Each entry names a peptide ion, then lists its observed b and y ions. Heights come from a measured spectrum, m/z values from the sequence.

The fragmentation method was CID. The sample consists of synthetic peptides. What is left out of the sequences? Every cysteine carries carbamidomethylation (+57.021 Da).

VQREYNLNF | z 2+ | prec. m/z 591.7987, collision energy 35
ion at 166.086, 3 y1+
ion at 228.134, 148 b2+
ion at 257.143, 2 b4++
ion at 280.129, 384 y2+
ion at 338.674, 2 b5++
ion at 384.235, 135 b3+
ion at 393.213, 100 y3+
ion at 395.696, 28 b6++
ion at 452.238, 176 b7++
ion at 478.235, 62 y7++
ion at 507.256, 88 y4+
ion at 509.259, 999 b8++
ion at 513.278, 91 b4+
ion at 542.265, 18 y8++
ion at 670.320, 35 y5+
ion at 676.341, 246 b5+
ion at 790.384, 318 b6+
ion at 799.362, 54 y6+
ion at 903.468, 888 b7+
ion at 955.463, 130 y7+
ion at 1017.511, 107 b8+
ion at 1083.522, 4 y8+

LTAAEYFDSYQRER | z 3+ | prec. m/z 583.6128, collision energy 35
ion at 175.119, 2 y1+
ion at 215.139, 52 b2+
ion at 286.176, 4 b3+
ion at 304.162, 1 y2+
ion at 357.213, 10 b4+
ion at 376.196, 1 y5++
ion at 419.712, 37 y6++
ion at 460.263, 1 y3+
ion at 477.225, 10 y7++
ion at 486.256, 9 b5+
ion at 550.760, 35 y8++
ion at 632.291, 100 y9++
ion at 649.319, 4 b6+
ion at 696.813, 127 y10++
ion at 732.331, 192 y11++
ion at 751.385, 1 y5+
ion at 767.850, 999 y12++
ion at 796.388, 2 b7+
ion at 818.374, 179 y13++
ion at 838.417, 4 y6+
ion at 911.415, 3 b8+
ion at 953.444, 1 y7+
ion at 998.447, 1 b9+

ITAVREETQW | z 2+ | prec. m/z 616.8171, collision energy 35
ion at 205.097, 183 y1+
ion at 215.139, 64 b2+
ion at 271.176, 1 b5++
ion at 286.176, 15 b3+
ion at 333.156, 84 y2+
ion at 385.245, 40 b4+
ion at 400.219, 8 b7++
ion at 424.698, 1 y6++
ion at 434.203, 126 y3+
ion at 450.743, 32 b8++
ion at 474.233, 1 y7++
ion at 509.751, 62 y8++
ion at 514.772, 377 b9++
ion at 541.346, 108 b5+
ion at 560.275, 41 y9++
ion at 563.246, 18 y4+
ion at 670.388, 52 b6+
ion at 692.289, 49 y5+
ion at 799.431, 381 b7+
ion at 848.390, 184 y6+
ion at 900.479, 342 b8+
ion at 947.458, 75 y7+
ion at 1018.495, 288 y8+
ion at 1028.537, 999 b9+
ion at 1119.543, 37 y9+

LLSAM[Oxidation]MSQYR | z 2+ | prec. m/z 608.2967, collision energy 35
ion at 175.119, 24 y1+
ion at 227.175, 202 b2+
ion at 314.207, 85 b3+
ion at 338.182, 189 y2+
ion at 385.245, 43 b4+
ion at 416.178, 105 y6++
ion at 451.697, 59 y7++
ion at 466.241, 152 y3+
ion at 495.213, 614 y8++
ion at 532.280, 68 b5+
ion at 551.755, 207 y9++
ion at 553.273, 253 y4+
ion at 663.320, 90 b6+
ion at 684.313, 151 y5+
ion at 750.352, 72 b7+
ion at 831.349, 309 y6+
ion at 878.411, 118 b8+
ion at 902.386, 240 y7+
ion at 989.418, 999 y8+
ion at 1041.474, 53 b9+
ion at 1102.502, 20 y9+

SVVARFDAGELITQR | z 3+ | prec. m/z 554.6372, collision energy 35
ion at 175.119, 10 y1+
ion at 187.108, 61 b2+
ion at 257.161, 1 b5++
ion at 259.158, 24 y4++
ion at 286.176, 19 b3+
ion at 303.178, 89 y2+
ion at 315.700, 83 y5++
ion at 330.695, 1 b6++
ion at 380.222, 11 y6++
ion at 388.208, 9 b7++
ion at 404.225, 537 y3+
ion at 408.732, 25 y7++
ion at 423.727, 20 b8++
ion at 444.251, 20 y8++
ion at 452.238, 21 b9++
ion at 513.314, 21 b5+
ion at 517.309, 810 y4+
ion at 573.301, 672 b11++
ion at 575.299, 13 y10++
ion at 630.393, 773 y5+
ion at 653.349, 18 y11++
ion at 660.383, 13 b6+
ion at 680.367, 193 b13++
ion at 688.868, 84 y12++
ion at 738.402, 999 y13++
ion at 744.396, 35 b14++
ion at 759.436, 15 y6+
ion at 775.410, 23 b7+
ion at 816.457, 24 y7+
ion at 846.447, 56 b8+
ion at 887.495, 8 y8+
ion at 903.468, 19 b9+
ion at 1002.521, 1 y9+
ion at 1032.511, 136 b10+
ion at 1145.595, 67 b11+
ion at 1258.679, 1 b12+

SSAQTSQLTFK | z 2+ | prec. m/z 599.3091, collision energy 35
ion at 175.071, 17 b2+
ion at 246.108, 55 b3+
ion at 294.181, 272 y2+
ion at 362.205, 2 y6++
ion at 374.167, 185 b4+
ion at 395.229, 509 y3+
ion at 412.729, 2 y7++
ion at 475.215, 183 b5+
ion at 476.759, 236 y8++
ion at 508.313, 250 y4+
ion at 512.277, 541 y9++
ion at 555.793, 45 y10++
ion at 562.247, 69 b6+
ion at 636.372, 201 y5+
ion at 690.305, 81 b7+
ion at 723.404, 689 y6+
ion at 803.389, 245 b8+
ion at 824.451, 999 y7+
ion at 904.437, 196 b9+
ion at 952.510, 330 y8+
ion at 1023.547, 143 y9+
ion at 1051.505, 106 b10+
ion at 1110.579, 4 y10+

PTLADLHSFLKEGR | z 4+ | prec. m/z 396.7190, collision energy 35
ion at 116.574, 1 y2++
ion at 175.119, 3 y1+
ion at 181.095, 9 y3++
ion at 199.108, 23 b2+
ion at 201.459, 2 y5+++
ion at 232.140, 29 y2+
ion at 245.143, 7 y4++
ion at 250.482, 1 y6+++
ion at 279.492, 1 y7+++
ion at 301.685, 7 y5++
ion at 312.192, 9 b3+
ion at 325.179, 106 y8+++
ion at 361.183, 83 y3+
ion at 362.873, 999 y9+++
ion at 374.703, 13 b7++
ion at 375.219, 23 y6++
ion at 383.229, 14 b4+
ion at 401.216, 15 y10+++
ion at 408.564, 2 b11+++
ion at 418.219, 7 b8++
ion at 418.735, 158 y7++
ion at 424.895, 46 y11+++
ion at 451.578, 5 b12+++
ion at 462.589, 187 y12+++
ion at 470.586, 6 b13+++
ion at 487.264, 116 y8++
ion at 489.278, 18 y4+
ion at 491.753, 13 b9++
ion at 498.256, 263 b5+
ion at 543.806, 36 y9++
ion at 548.295, 13 b10++
ion at 601.320, 71 y10++
ion at 602.362, 22 y5+
ion at 611.340, 6 b6+
ion at 612.343, 7 b11++
ion at 636.838, 201 y11++
ion at 693.380, 7 y12++
ion at 705.375, 1 b13++
ion at 748.399, 1 b7+
ion at 749.430, 3 y6+
ion at 835.431, 1 b8+
ion at 836.462, 4 y7+
ion at 973.521, 1 y8+
ion at 982.499, 3 b9+
ion at 1095.583, 2 b10+

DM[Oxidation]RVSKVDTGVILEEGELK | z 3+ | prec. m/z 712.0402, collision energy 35
ion at 210.089, 3 b3++
ion at 260.197, 147 y2+
ion at 263.070, 29 b2+
ion at 288.155, 15 y5++
ion at 303.139, 18 b5++
ion at 367.187, 53 b6++
ion at 389.239, 24 y3+
ion at 409.219, 26 y7++
ion at 416.721, 128 b7++
ion at 419.171, 60 b3+
ion at 446.261, 189 y4+
ion at 474.234, 241 b8++
ion at 515.295, 14 y9++
ion at 518.239, 207 b4+
ion at 524.758, 84 b9++
ion at 553.269, 104 b10++
ion at 575.304, 232 y5+
ion at 594.330, 130 y11++
ion at 602.803, 329 b11++
ion at 605.271, 222 b5+
ion at 651.843, 23 y12++
ion at 659.345, 370 b12++
ion at 701.377, 80 y13++
ion at 704.346, 348 y6+
ion at 715.887, 39 b13++
ion at 733.366, 184 b6+
ion at 780.409, 193 b14++
ion at 808.941, 141 y15++
ion at 817.430, 958 y7+
ion at 832.435, 244 b7+
ion at 844.930, 106 b15++
ion at 858.475, 51 y16++
ion at 873.441, 130 b16++
ion at 930.514, 999 y8+
ion at 936.525, 67 y17++
ion at 937.962, 459 b17++
ion at 947.461, 139 b8+
ion at 994.504, 259 b18++
ion at 1010.043, 25 y18++
ion at 1029.583, 197 y9+
ion at 1048.509, 38 b9+
ion at 1086.604, 251 y10+
ion at 1105.531, 24 b10+
ion at 1187.652, 220 y11+
ion at 1204.599, 19 b11+
ion at 1302.679, 78 y12+
ion at 1317.683, 8 b12+
ion at 1401.747, 12 y13+
ion at 1430.767, 6 b13+
ion at 1559.810, 1 b14+
ion at 1616.874, 2 y15+

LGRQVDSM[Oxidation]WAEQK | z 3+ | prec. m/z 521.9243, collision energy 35
ion at 147.113, 3 y1+
ion at 164.111, 1 b3++
ion at 171.113, 12 b2+
ion at 228.140, 11 b4++
ion at 238.129, 4 y4++
ion at 275.171, 172 y2+
ion at 277.674, 35 b5++
ion at 327.214, 29 b3+
ion at 331.169, 110 y5++
ion at 335.188, 211 b6++
ion at 378.704, 66 b7++
ion at 404.214, 213 y3+
ion at 404.687, 213 y6++
ion at 448.203, 362 y7++
ion at 452.221, 319 b8++
ion at 455.272, 57 b4+
ion at 475.251, 614 y4+
ion at 505.716, 69 y8++
ion at 545.261, 224 b9++
ion at 554.341, 134 b5+
ion at 555.250, 47 y9++
ion at 580.779, 283 b10++
ion at 619.280, 14 y10++
ion at 645.301, 341 b11++
ion at 661.330, 999 y5+
ion at 669.368, 383 b6+
ion at 697.330, 65 y11++
ion at 709.330, 277 b12++
ion at 725.841, 202 y12++
ion at 756.400, 105 b7+
ion at 808.366, 79 y6+
ion at 895.398, 118 y7+
ion at 903.435, 128 b8+
ion at 1010.425, 54 y8+
ion at 1089.515, 14 b9+
ion at 1160.552, 7 b10+
ion at 1289.594, 3 b11+

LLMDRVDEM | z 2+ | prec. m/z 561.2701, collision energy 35
ion at 227.175, 354 b2+
ion at 279.101, 54 y2+
ion at 325.152, 1 y5++
ion at 358.216, 33 b3+
ion at 364.710, 11 b6++
ion at 394.128, 65 y3+
ion at 448.186, 105 y7++
ion at 473.243, 144 b4+
ion at 486.745, 236 b8++
ion at 493.196, 45 y4+
ion at 504.728, 69 y8++
ion at 629.344, 104 b5+
ion at 649.297, 58 y5+
ion at 728.412, 200 b6+
ion at 764.324, 249 y6+
ion at 843.439, 274 b7+
ion at 895.365, 999 y7+
ion at 972.482, 431 b8+
ion at 1008.449, 69 y8+

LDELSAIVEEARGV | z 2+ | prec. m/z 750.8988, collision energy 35
ion at 229.118, 15 b2+
ion at 331.209, 106 y3+
ion at 358.161, 65 b3+
ion at 380.203, 1 y7++
ion at 402.246, 121 y4+
ion at 436.745, 1 y8++
ion at 471.245, 80 b4+
ion at 472.264, 13 y9++
ion at 531.289, 167 y5+
ion at 558.277, 59 b5+
ion at 572.322, 2 y11++
ion at 629.314, 168 b6+
ion at 636.843, 27 y12++
ion at 660.331, 371 y6+
ion at 663.849, 999 b12++
ion at 692.359, 199 b13++
ion at 694.357, 9 y13++
ion at 742.398, 138 b7+
ion at 759.400, 456 y7+
ion at 841.467, 177 b8+
ion at 872.484, 271 y8+
ion at 943.521, 131 y9+
ion at 970.509, 108 b9+
ion at 1030.553, 194 y10+
ion at 1099.552, 83 b10+
ion at 1143.637, 42 y11+
ion at 1170.589, 123 b11+
ion at 1272.679, 12 y12+
ion at 1326.690, 39 b12+
ion at 1383.711, 3 b13+
ion at 1387.706, 2 y13+

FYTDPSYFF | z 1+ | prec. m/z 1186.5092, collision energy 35
ion at 412.187, 11 b3+
ion at 476.218, 6 y3+
ion at 527.214, 28 b4+
ion at 563.250, 3 y4+
ion at 624.266, 33 b5+
ion at 660.303, 446 y5+
ion at 711.298, 112 b6+
ion at 775.330, 63 y6+
ion at 874.362, 673 b7+
ion at 876.377, 53 y7+
ion at 1021.430, 999 b8+
ion at 1039.441, 31 y8+

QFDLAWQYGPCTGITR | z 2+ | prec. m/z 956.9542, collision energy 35
ion at 276.134, 27 b2+
ion at 276.167, 27 y2+
ion at 389.251, 13 y3+
ion at 391.161, 28 b3+
ion at 431.216, 6 y8++
ion at 446.272, 83 y4+
ion at 504.245, 26 b4+
ion at 512.748, 16 y9++
ion at 547.320, 88 y5+
ion at 575.282, 92 b5+
ion at 669.817, 28 y11++
ion at 705.335, 20 y12++
ion at 707.350, 18 y6+
ion at 761.362, 137 b6+
ion at 804.403, 433 y7+
ion at 819.391, 34 y14++
ion at 861.425, 999 y8+
ion at 889.420, 190 b7+
ion at 892.925, 83 y15++
ion at 1024.488, 679 y9+
ion at 1052.484, 260 b8+
ion at 1109.505, 154 b9+
ion at 1152.547, 472 y10+
ion at 1206.558, 11 b10+
ion at 1338.626, 443 y11+
ion at 1366.589, 34 b11+
ion at 1409.663, 127 y12+
ion at 1467.636, 73 b12+
ion at 1522.747, 51 y13+
ion at 1524.658, 25 b13+
ion at 1637.742, 93 b14+
ion at 1637.774, 93 y14+
ion at 1738.789, 25 b15+
ion at 1784.842, 6 y15+